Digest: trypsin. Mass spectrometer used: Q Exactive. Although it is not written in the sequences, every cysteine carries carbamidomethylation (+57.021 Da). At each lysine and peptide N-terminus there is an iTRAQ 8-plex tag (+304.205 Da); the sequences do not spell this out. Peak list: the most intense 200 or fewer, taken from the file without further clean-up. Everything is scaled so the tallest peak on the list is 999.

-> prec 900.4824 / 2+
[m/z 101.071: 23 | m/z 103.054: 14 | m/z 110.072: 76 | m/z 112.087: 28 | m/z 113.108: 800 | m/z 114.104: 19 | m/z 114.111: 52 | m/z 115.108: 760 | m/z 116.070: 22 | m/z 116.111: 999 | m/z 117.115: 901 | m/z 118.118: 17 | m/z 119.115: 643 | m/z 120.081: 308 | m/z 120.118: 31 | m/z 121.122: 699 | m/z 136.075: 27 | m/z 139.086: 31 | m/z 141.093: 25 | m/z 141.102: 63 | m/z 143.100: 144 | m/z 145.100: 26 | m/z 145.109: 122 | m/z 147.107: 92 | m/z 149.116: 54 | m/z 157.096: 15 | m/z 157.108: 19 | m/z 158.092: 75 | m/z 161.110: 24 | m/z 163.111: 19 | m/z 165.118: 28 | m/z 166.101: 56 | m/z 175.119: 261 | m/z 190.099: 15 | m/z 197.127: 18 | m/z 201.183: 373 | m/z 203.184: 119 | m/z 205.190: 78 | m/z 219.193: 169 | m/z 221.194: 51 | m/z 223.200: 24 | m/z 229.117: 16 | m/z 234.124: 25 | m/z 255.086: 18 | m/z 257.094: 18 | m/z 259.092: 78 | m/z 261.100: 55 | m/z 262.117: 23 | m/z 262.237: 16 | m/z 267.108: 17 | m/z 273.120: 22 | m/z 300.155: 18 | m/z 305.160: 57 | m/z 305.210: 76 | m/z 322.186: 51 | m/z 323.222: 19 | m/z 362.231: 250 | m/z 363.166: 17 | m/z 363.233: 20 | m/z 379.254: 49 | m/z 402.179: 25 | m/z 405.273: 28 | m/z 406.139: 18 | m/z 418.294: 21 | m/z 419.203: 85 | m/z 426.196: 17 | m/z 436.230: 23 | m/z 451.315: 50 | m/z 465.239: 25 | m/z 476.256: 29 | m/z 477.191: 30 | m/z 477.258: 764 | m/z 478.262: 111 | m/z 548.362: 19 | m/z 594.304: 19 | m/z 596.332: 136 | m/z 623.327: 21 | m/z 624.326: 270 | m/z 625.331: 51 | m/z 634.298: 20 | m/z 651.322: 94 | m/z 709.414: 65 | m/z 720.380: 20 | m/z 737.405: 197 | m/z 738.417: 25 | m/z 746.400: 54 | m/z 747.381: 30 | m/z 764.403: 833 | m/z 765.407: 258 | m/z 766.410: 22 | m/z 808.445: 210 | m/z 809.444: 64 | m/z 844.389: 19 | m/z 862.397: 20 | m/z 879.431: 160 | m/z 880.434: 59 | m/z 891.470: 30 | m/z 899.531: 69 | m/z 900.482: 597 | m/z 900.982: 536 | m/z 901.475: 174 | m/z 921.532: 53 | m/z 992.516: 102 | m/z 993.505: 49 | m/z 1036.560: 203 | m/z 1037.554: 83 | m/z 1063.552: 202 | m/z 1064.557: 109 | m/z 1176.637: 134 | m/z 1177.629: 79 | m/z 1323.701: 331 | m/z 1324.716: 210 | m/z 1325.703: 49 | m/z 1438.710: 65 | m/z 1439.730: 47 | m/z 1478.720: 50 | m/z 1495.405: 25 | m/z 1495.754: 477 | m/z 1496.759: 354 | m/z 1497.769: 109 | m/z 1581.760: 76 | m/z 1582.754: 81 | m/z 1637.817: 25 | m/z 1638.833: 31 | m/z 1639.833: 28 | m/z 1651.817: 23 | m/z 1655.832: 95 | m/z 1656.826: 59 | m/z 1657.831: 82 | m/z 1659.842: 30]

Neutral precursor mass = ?
The value is 1798.950 Da, the product of (m/z − 1.00728) and 2.

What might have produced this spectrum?
GDFLALDLGGTNFR, 99%

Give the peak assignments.
imm. R-NH3 at 112.087, reporter at 113.108, reporter at 114.104, reporter at 114.111, reporter at 115.108, reporter at 116.111, reporter at 117.115, reporter at 118.118, reporter at 119.115, reporter at 120.118, reporter at 121.122, y1-H2O at 157.108, y1-NH3 at 158.092, y1 at 175.119, int. LD at 229.117, int. NF-CO at 234.124, int. NF at 262.117, int. GTN at 273.120, int. ALD at 300.155, y2-NH3 at 305.160, intact tag at 305.210, y2 at 322.186, b1 at 362.231, int. TNF at 363.166, b1 M+1 at 363.233, y3-NH3 at 419.203, y3 at 436.230, b2 at 477.258, b2 M+1 at 478.262, y5 at 594.304, a3 at 596.332, b3 at 624.326, b3 M+1 at 625.331, y6-NH3 at 634.298, y6 at 651.322, a4 at 709.414, b4 at 737.405, y7-H2O at 746.400, y7-NH3 at 747.381, y7 at 764.403, y7 M+1 at 765.407, y7 M+2 at 766.410, b5 at 808.445, b5 M+1 at 809.444, y8-NH3 at 862.397, y8 at 879.431, y8 M+1 at 880.434, prec-H2O^2 at 891.470, prec^2 at 900.482, prec^2 M+1 at 900.982, b6 at 921.532, y9 at 992.516, b7 at 1036.560, b7 M+1 at 1037.554, y10 at 1063.552, y10 M+1 at 1064.557, y11 at 1176.637, y12 at 1323.701, y12 M+1 at 1324.716, y13 at 1438.710

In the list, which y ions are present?
y1, y2, y3, y5, y6, y7, y8, y9, y10, y11, y12 and y13.